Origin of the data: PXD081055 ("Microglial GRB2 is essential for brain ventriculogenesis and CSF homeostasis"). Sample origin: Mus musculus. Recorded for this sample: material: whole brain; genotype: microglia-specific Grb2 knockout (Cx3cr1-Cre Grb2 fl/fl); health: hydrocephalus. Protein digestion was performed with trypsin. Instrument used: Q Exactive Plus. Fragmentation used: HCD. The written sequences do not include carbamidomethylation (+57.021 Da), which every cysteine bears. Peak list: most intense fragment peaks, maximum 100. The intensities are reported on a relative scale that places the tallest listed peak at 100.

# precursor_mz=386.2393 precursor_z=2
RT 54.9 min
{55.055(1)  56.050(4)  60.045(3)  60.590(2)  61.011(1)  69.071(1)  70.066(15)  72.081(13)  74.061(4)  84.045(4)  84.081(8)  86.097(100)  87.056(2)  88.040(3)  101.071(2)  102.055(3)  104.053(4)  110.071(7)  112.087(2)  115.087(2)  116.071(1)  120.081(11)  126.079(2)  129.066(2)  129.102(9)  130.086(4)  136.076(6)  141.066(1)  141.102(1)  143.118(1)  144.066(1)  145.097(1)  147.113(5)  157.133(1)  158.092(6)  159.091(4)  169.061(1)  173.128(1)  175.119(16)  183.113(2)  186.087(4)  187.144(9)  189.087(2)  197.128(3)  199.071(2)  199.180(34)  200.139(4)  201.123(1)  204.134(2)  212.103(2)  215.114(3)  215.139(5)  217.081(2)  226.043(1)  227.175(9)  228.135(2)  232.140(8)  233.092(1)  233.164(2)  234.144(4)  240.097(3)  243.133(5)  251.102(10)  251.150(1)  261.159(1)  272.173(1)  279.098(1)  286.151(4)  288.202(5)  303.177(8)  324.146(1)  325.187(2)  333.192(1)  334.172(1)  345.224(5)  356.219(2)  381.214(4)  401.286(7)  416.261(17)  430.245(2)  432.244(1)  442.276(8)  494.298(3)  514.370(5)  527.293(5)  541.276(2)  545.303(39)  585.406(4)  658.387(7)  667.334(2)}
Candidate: LLEIAGR
ID confidence: 0.99
Modifications: none | Monoisotopic mass: 770.4650 Da | Error: -1.3 ppm | Bond coverage: 6 of 6 | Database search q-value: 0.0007 | Protein match: Hydroxyacylglutathione hydrolase-like protein (Haghl, Q9DB32) | Protein's organism: Mus musculus | Measured neutral mass: 770.464 Da | Residues the ladder does not order: none
Fragment assignments: 175.119 (y1+) | 232.140 (y2+) | 303.177 (y3+) | 416.261 (y4+) | 545.303 (y5+) | 658.387 (y6+) | 227.175 (b2+) | 356.219 (b3+) | 158.092 (y1-NH3+) | 215.114 (y2-NH3+) | 286.151 (y3-NH3+) | 527.293 (y5-H2O+) | 199.180 (a2+) | 101.071 (internal-AG-CO) | 129.066 (internal-AG) | 215.139 (internal-LE-CO) | 243.133 (internal-LE) | 84.045 (immonium E-H2O) | 86.097 (immonium L/I) | 102.055 (immonium E) | 112.087 (immonium R-NH3)